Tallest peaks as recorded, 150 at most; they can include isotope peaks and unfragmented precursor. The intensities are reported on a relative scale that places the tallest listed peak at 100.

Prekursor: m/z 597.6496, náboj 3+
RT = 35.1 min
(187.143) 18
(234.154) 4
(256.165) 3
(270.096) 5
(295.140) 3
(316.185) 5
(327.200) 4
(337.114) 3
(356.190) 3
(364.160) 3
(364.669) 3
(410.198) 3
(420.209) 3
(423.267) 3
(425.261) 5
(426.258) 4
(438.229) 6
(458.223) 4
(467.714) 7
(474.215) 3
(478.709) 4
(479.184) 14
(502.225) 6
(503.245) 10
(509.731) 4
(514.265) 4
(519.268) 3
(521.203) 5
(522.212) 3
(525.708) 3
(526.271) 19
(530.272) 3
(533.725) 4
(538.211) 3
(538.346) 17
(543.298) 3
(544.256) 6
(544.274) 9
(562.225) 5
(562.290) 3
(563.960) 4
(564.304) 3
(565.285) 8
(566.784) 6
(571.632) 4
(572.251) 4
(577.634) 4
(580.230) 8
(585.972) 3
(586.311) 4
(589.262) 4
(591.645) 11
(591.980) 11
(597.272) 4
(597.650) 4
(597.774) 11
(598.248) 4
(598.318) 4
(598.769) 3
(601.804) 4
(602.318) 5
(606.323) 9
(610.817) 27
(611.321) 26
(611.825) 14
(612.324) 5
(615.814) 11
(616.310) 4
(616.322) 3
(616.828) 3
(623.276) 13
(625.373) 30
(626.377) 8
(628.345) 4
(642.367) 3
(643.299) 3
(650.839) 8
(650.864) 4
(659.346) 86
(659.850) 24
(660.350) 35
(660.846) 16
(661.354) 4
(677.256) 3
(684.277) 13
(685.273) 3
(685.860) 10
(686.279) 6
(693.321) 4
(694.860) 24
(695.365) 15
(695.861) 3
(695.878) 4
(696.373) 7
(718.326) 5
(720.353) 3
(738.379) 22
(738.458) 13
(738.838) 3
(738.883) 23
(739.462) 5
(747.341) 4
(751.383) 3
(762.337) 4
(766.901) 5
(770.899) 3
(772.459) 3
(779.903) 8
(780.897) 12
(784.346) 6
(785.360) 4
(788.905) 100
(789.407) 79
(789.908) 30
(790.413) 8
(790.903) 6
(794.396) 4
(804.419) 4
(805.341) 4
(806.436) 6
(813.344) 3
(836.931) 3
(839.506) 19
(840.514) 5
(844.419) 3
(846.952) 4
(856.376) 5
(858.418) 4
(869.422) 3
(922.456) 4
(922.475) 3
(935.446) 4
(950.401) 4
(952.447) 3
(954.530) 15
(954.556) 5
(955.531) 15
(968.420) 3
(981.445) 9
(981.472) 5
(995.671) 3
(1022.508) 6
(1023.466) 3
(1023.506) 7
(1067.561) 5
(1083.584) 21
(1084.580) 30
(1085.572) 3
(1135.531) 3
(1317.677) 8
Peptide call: TLTSAPHEDTLSLHIR
Est. probability: 0.99
PTMs: none
Theoretical neutral mass: 1789.9323 Da
Share of listed intensity explained: 62%
Bonds covered: 12 of 15
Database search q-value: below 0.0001
Observed mass: 1789.927 Da
Identified fragments:
425.261 → y3+
538.346 → y4+
625.373 → y5+
738.458 → y6+
839.506 → y7+
954.530 → y8+
1083.584 → y9+
610.817 → y10++
1317.677 → y11+
659.346 → y11++
694.860 → y12++
738.379 → y13++
788.905 → y14++
526.271 → y14+++
316.185 → b3+
601.804 → y10-H2O++
650.839 → y11-NH3++
685.860 → y12-H2O++
779.903 → y14-H2O++
836.931 → y15-NH3++
410.198 → b8-H2O++
467.714 → b9-H2O++
187.143 → a2+
591.645 → p-H2O+++
597.650 → p+++
364.160 → PHE internal
479.184 → PHED internal
580.230 → PHEDT internal
693.321 → PHEDTL internal
591.980 → p-H2O+++ 13C
611.321 → y10++ 13C
611.825 → y10++ 13C2
612.324 → y10++ 13C3
626.377 → y5+ 13C
659.850 → y11++ 13C
660.350 → y11++ 13C2
660.846 → y11++ 13C3
695.365 → y12++ 13C
695.861 → y12++ 13C2
738.883 → y13++ 13C
739.462 → y6+ 13C
789.407 → y14++ 13C
789.908 → y14++ 13C2
790.413 → y14++ 13C3
840.514 → y7+ 13C
955.531 → y8+ 13C

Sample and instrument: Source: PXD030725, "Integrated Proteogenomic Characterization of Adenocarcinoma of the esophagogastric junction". Derived from Homo sapiens. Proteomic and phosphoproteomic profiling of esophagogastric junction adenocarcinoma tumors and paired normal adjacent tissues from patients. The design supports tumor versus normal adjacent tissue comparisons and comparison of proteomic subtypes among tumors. Conditions of this sample: material: esophagogastric junction tissue. Cleavage enzyme: trypsin. Note that the instrument was autoflex.